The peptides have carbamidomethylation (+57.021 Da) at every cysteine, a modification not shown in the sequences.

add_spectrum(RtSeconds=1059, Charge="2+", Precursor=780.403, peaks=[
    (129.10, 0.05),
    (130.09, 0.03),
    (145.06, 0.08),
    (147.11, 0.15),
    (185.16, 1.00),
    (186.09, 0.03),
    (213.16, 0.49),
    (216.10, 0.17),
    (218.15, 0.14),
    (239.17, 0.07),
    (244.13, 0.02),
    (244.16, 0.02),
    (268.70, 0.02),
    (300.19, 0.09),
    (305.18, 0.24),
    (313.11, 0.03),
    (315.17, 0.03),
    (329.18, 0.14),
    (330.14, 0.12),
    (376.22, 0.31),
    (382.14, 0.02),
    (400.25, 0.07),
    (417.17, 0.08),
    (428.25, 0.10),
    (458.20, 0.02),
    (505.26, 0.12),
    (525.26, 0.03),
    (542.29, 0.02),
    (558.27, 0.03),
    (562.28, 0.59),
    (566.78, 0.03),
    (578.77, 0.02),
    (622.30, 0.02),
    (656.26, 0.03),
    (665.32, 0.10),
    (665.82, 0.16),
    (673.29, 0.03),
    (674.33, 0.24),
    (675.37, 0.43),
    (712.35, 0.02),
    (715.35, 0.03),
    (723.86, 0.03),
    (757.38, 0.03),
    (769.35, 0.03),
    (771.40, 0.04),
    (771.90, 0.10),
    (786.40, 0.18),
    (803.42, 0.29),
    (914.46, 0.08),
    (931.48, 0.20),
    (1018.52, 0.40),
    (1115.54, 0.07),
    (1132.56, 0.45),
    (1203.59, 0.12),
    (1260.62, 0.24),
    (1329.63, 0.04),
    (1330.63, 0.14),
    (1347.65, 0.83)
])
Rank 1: LVSGANSQQLGEASAK
Match confidence: 0.99
Modified residues: none | Formula: C64H110N20O25 | Theoretical neutral mass: 1558.7951 Da | Cleavages seen: 15 of 15 | From protein: Vitellogenin (NEZAVI_LOCUS342, A0A9P0E2W5) | Location: 525-540 | Protein's organism: Nezara viridula
What each peak is: a2 (185.16), y14 (1347.65), y6 (562.28), b2 (213.16), y11 (1132.56), y7 (675.37), y10 (1018.52), y4 (376.22), y8 (803.42), y13 (1260.62), y3 (305.18), y14^2 (674.33), y9 (931.48), y8-17 (786.40), int. SQ (216.10), y14-17^2 (665.82), y1 (147.11), y14-17 (1330.63), y2 (218.15), int. NSQ (330.14), y5 (505.26), y12 (1203.59), y14-18^2 (665.32), b5 (428.25), precursor-17^2 (771.90), b3 (300.19), y9-17 (914.46), int. SG (145.06), a5 (400.25), y11-17 (1115.54), y1-18 (129.10), precursor-18^2 (771.40), y14-18 (1329.63), y15-17^2 (715.35), b8 (757.38), int. VSGA (315.17), b6-17 (525.26), int. AN (186.09), y1-17 (130.09), y15^2 (723.86), y11-17^2 (558.27), y11^2 (566.78), y13-17^2 (622.30), int. NSQQ (458.20), b6 (542.29), int. VSG (244.13)

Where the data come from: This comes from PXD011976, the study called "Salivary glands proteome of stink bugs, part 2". Sample species: Nezara viridula. Conditions of this sample: material: salivary glands; sex and stage: mature female; extract: soluble protein extract, trypsin digest. Proteins were proteolysed with trypsin. Note that the instrument was Q Exactive Plus.